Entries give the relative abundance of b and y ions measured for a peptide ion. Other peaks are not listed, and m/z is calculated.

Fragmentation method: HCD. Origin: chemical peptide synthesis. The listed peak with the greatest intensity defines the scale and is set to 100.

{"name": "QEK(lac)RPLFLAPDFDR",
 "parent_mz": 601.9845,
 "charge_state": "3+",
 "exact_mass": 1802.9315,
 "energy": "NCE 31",
 "ions": [[175.119, 54, "y1"], [219.111, 1, "y3²⁺"], [258.108, 9, "b2"], [290.146, 5, "y2"], [325.151, 58, "y5²⁺"], [356.193, 6, "b5²⁺"], [360.669, 5, "y6²⁺"], [412.735, 3, "b6²⁺"], [437.214, 32, "y3"], [486.269, 11, "b7²⁺"], [542.811, 3, "b8²⁺"], [547.287, 1, "y9²⁺"], [552.241, 12, "y4"], [578.330, 2, "b9²⁺"], [614.326, 3, "b4"], [649.294, 100, "y5"], [673.864, 5, "y11²⁺"], [720.331, 38, "y6"], [773.922, 14, "y12²⁺"], [815.417, 1, "b13²⁺"], [824.462, 11, "b6"], [833.415, 29, "y7"], [838.444, 3, "y13²⁺"], [971.531, 10, "b7"], [980.484, 4, "y8"], [1084.615, 3, "b8"], [1093.568, 1, "y9"], [1155.652, 8, "b9"], [1190.620, 1, "y10"], [1367.732, 1, "b11"]]}

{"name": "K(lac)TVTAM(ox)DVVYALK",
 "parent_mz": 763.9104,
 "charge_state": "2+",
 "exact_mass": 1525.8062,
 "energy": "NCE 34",
 "ions": [[147.113, 69, "y1"], [260.197, 25, "y2"], [302.171, 100, "b2"], [331.234, 21, "y3"], [401.239, 32, "b3"], [494.297, 57, "y4"], [502.287, 13, "b4"], [593.366, 27, "y5"], [692.434, 16, "y6"], [720.360, 5, "b6"], [807.461, 12, "y7"], [954.496, 21, "y8"], [1025.534, 33, "y9"], [1033.523, 6, "b9"], [1126.581, 64, "y10"], [1225.650, 42, "y11"], [1326.697, 17, "y12"]]}

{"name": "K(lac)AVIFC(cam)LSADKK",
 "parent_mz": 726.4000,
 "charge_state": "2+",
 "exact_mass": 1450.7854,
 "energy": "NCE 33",
 "ions": [[147.113, 17, "y1"], [272.160, 70, "b2"], [275.208, 19, "y2"], [371.229, 100, "b3"], [390.235, 6, "y3"], [461.272, 11, "y4"], [484.313, 7, "b4"], [548.304, 18, "y5"], [661.388, 10, "y6"]]}

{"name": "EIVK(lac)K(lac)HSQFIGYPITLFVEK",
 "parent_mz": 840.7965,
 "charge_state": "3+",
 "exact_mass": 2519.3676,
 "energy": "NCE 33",
 "ions": [[147.113, 6, "y1"], [243.134, 29, "b2"], [276.155, 12, "y2"], [342.202, 4, "b3"], [371.721, 2, "b5²⁺"], [375.224, 14, "y3"], [473.784, 24, "y8²⁺"], [522.292, 30, "y4"], [542.318, 2, "b4"], [547.796, 7, "b8²⁺"], [555.316, 2, "y9²⁺"], [621.330, 7, "b9²⁺"], [635.376, 13, "y5"], [677.872, 1, "b10²⁺"], [706.383, 2, "b11²⁺"], [736.424, 43, "y6"], [742.435, 4, "b5"], [849.508, 16, "y7"], [879.493, 7, "b6"], [889.977, 2, "y15²⁺"], [946.561, 100, "y8"], [966.525, 6, "b7"], [990.035, 2, "y16²⁺"], [1090.094, 4, "y17²⁺"], [1094.584, 15, "b8"], [1109.624, 10, "y9"], [1139.628, 4, "y18²⁺"], [1166.646, 46, "y10"], [1241.652, 18, "b9"], [1279.730, 9, "y11"], [1354.737, 4, "b10"], [1411.758, 11, "b11"], [1426.798, 4, "y12"], [1554.857, 1, "y13"], [1574.821, 5, "b12"], [1641.889, 4, "y14"], [1778.948, 1, "y15"]]}

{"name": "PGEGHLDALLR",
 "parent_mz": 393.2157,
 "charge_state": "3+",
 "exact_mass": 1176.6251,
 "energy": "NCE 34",
 "ions": [[155.081, 4, "b2"], [175.119, 50, "y1"], [239.606, 7, "b5²⁺"], [284.124, 2, "b3"], [288.203, 15, "y2"], [294.179, 1, "y5²⁺"], [341.146, 5, "b4"], [353.661, 6, "b7²⁺"], [389.180, 1, "b8²⁺"], [401.287, 13, "y3"], [419.251, 43, "y7²⁺"], [447.761, 5, "y8²⁺"], [472.324, 48, "y4"], [478.204, 15, "b5"], [540.793, 4, "y10²⁺"], [587.351, 58, "y5"], [700.435, 100, "y6"], [837.494, 17, "y7"], [894.516, 6, "y8"]]}

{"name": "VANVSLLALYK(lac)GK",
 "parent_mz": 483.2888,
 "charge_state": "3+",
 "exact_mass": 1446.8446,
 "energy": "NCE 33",
 "ions": [[147.113, 6, "y1"], [171.113, 9, "b2"], [204.134, 19, "y2"], [284.160, 2, "y4²⁺"], [285.156, 20, "b3"], [340.703, 4, "y5²⁺"], [384.224, 8, "b4"], [404.250, 62, "y3"], [471.256, 3, "b5"], [567.314, 100, "y4"], [584.340, 10, "b6"], [680.398, 50, "y5"], [697.424, 5, "b7"], [751.435, 56, "y6"], [768.461, 4, "b8"], [864.519, 11, "y7"], [1064.635, 5, "y9"]]}